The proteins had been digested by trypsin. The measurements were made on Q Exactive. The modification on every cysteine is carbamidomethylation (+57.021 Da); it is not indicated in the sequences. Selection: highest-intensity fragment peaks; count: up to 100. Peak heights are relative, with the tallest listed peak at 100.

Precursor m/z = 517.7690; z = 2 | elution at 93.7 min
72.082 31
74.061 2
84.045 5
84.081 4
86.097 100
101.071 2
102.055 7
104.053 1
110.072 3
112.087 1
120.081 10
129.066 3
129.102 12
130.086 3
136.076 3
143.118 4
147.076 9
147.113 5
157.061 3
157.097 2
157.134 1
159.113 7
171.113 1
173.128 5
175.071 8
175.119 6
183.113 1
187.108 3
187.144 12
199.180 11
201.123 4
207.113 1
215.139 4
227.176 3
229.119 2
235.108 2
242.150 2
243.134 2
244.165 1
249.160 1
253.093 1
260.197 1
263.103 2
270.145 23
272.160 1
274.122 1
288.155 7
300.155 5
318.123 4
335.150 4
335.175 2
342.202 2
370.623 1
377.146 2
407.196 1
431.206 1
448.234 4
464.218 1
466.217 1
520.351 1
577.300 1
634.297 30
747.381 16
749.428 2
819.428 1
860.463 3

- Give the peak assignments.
  - L/I immonium, 86.10
- R-NH3 immonium, 112.09
- a2+, 147.08
- b2-H2O+, 157.06
- int(SL-CO), 173.13
- b2+, 175.07
- y1+, 175.12
- int(SL-H2O), 183.11
- int(LL-CO), 199.18
- int(SL), 201.12
- int(LL), 227.18
- int(LD), 229.12
- b3-H2O+, 270.15
- int(LC), 274.12
- b3+, 288.16
- int(LDA), 300.16
- y2-NH3+, 318.12
- y2+, 335.15
- int(LLD), 342.20
- y3-NH3+, 431.21
- y3+, 448.23
- y5+, 634.30
- y6+, 747.38
- y7+, 860.46

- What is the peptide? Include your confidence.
  - SSLLDALCR (secure)

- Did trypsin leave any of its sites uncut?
  Zero missed sites.

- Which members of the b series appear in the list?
  b2 and b3.